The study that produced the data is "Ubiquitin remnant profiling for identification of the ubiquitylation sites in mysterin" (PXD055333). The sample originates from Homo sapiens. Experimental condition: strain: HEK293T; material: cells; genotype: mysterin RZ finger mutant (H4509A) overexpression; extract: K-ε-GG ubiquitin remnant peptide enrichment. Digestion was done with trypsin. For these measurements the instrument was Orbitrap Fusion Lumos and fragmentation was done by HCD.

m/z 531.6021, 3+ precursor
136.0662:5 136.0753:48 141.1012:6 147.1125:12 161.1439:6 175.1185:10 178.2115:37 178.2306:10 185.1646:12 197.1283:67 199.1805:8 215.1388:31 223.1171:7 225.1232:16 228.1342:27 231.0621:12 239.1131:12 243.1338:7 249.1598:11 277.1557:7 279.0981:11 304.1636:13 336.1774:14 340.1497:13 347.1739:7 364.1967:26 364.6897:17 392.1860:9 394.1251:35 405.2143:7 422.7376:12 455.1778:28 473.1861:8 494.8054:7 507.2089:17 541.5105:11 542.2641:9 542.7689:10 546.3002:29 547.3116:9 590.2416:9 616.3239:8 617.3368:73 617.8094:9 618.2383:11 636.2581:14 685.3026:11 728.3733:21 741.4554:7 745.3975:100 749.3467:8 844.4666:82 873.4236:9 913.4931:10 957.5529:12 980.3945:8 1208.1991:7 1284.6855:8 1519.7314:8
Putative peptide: EIDDYIVQAK[+114.0429]ER (confidence 99%)
Modified residues: a diglycine remnant of ubiquitin on K10 | Theoretical neutral mass: 1591.7842 Da | Mass error: +0.2 ppm | Bonds covered: 9 of 11 | Source protein: Receptor expression-enhancing protein 3 (REEP3, Q6NUK4) | Position in protein: 102-113 | Protein's organism: Homo sapiens | Order not shown by the fragments: E1-I2
Fragment matches: Y immonium at 136.0753; y1 at 175.1185; a2 at 215.1388; b2-H2O at 225.1232; internal VQ at 228.1342; internal DD at 231.0621; b2 at 243.1338; internal YI-CO at 249.1598; internal YI at 277.1557; internal DY at 279.0981; y2 at 304.1636; b3-H2O at 340.1497; y5-H2O 2+ at 364.1967; y5-NH3 2+ at 364.6897; internal DYI at 392.1860; internal DDY at 394.1251; y6 2+ at 422.7376; b4-H2O at 455.1778; b4 at 473.1861; internal IDDY at 507.2089; y3 at 546.3002; y4 at 617.3368; b5-H2O at 618.2383; b5 at 636.2581; y5-NH3 at 728.3733; y5 at 745.3975; b6 at 749.3467; y6 at 844.4666; y7 at 957.5529